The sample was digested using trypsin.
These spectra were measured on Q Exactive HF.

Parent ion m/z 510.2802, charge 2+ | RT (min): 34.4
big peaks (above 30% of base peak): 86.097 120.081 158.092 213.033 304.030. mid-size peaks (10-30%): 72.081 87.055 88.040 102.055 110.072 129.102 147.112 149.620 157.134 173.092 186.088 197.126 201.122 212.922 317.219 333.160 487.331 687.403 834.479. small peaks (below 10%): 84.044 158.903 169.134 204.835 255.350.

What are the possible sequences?
NAFAEGIVAK
How sure: high

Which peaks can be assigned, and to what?
72.081	imm V
84.044	imm E-H2O
86.097	imm L/I
87.055	a1
102.055	imm E
120.081	imm F
129.102	y1-H2O
147.112	y1
158.092	a2
186.088	b2
201.122	y2-NH3
317.219	y3
333.160	b3
487.331	y5
687.403	y7
834.479	y8